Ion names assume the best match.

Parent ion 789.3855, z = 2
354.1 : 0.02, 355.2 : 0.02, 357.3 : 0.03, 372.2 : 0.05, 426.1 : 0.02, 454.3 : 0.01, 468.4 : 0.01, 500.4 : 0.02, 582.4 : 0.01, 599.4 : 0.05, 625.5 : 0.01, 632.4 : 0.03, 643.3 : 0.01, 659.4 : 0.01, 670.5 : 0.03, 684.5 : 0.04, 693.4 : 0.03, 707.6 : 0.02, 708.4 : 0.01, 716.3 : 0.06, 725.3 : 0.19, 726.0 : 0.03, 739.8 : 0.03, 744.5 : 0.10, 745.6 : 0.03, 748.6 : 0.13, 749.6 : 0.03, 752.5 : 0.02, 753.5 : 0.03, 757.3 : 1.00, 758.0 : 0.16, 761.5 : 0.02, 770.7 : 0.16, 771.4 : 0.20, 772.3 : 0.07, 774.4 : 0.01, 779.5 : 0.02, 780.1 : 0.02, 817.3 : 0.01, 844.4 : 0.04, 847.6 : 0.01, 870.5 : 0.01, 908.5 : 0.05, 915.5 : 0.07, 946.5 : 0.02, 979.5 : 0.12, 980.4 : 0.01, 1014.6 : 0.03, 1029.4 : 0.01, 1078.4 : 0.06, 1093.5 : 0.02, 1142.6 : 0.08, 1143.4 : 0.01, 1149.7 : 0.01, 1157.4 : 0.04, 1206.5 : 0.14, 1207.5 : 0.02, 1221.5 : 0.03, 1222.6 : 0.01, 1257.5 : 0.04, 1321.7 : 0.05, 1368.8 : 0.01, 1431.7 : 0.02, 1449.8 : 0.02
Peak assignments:
357.3 → y3
632.4 → y5
761.5 → y6
908.5 → y7
979.5 → y8
1206.5 → y11
1321.7 → y12
725.3 → y13^2
372.2 → b3
599.4 → b6
670.5 → b7
946.5 → b9
1093.5 → b10
1221.5 → b11
744.5 → y6-NH3
745.6 → y6-NH3 isotope
980.4 → y8 isotope
1207.5 → y11 isotope
1222.6 → b11 isotope
Putative peptide: KQDGAVAM[+15.9949]EM[+15.9949]QPLK
Reliability: firm, 99%
Other contenders: none
Modifications: oxidation on M8 and oxidation on M10
Chemical formula: C65H112N18O23S2
Error: -1.6 ppm
Explained intensity: 28%
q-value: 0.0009
From protein: Calcium-transporting ATPase (Atp2b3, Q0VF55)
Residues: 322-335
Species: Mus musculus
Observed mass: 1576.756 Da
Order taken from the database: G4-V6, P12-K14

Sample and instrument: Source species: Mus musculus. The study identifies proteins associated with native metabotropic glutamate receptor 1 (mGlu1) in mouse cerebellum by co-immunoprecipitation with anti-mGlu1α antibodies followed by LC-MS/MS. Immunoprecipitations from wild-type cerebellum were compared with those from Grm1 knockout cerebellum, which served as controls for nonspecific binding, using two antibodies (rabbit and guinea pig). Peptides were generated by digestion with trypsin. The measurements used LTQ Orbitrap as the mass spectrometer and CID for fragmentation. MS2 resolution: low (0.5 m/z tolerance).